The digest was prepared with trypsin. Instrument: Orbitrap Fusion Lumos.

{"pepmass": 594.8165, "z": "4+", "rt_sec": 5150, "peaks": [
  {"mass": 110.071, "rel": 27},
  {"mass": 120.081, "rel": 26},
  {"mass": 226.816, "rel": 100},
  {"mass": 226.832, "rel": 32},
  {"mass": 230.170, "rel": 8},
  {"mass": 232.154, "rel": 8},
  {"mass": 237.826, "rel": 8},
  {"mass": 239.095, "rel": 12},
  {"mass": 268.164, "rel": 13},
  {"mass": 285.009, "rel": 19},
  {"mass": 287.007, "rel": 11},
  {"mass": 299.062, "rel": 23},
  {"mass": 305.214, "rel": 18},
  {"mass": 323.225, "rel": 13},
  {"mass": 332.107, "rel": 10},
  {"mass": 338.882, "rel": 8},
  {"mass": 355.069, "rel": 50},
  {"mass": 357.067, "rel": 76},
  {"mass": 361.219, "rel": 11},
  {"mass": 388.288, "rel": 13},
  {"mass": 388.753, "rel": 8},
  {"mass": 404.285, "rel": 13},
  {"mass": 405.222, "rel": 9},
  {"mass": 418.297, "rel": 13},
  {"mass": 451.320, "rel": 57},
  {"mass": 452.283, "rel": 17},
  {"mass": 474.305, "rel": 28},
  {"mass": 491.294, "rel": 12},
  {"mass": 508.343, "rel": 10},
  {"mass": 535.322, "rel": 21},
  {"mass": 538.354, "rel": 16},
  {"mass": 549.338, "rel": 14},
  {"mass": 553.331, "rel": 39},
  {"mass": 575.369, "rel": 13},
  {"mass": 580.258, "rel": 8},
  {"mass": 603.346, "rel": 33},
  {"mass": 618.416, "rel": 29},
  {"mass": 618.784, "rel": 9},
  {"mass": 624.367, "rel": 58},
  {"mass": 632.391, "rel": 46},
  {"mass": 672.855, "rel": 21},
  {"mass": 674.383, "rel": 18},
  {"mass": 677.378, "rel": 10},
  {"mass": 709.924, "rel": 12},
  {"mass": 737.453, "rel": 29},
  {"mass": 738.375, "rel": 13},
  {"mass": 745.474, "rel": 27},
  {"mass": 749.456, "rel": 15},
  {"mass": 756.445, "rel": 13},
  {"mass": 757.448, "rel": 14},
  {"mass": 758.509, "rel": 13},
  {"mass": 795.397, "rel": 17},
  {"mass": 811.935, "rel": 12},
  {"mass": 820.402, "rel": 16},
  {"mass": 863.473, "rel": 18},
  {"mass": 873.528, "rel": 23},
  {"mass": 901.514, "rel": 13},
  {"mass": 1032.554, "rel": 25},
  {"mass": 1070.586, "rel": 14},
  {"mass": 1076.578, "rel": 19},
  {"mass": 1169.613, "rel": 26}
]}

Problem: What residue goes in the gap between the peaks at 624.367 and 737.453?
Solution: Taking the difference yields 113.086, in agreement with leucine or isoleucine (L/I), residue mass 113.084.

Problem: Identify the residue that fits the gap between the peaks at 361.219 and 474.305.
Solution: They sit 113.086 apart, and that matches leucine or isoleucine (L/I) (residue mass 113.084).

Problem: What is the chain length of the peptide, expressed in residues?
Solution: Length: 18 residues.

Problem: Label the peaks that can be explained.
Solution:
- 361.219: y3
- 474.305: y4
- 603.346: y5
- 674.383: y6
- 901.514: y8
- 1032.554: y9
- 1169.613: y10
- 820.402: y14++
- 452.283: b1
- 553.331: b2
- 624.367: b3
- 737.453: b4
- 1070.586: b7
- 672.855: b9++
- 738.375: b10++
- 795.397: b11++
- 535.322: b2-H2O
- 110.071: imm. H
- 120.081: imm. F
- 305.214: intact tag

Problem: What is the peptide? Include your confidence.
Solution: [TMTpro]-FTALFDAHHMNIAELVSR, firm

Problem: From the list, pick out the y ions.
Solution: y3, y4, y5, y6, y8, y9, y10 and y14.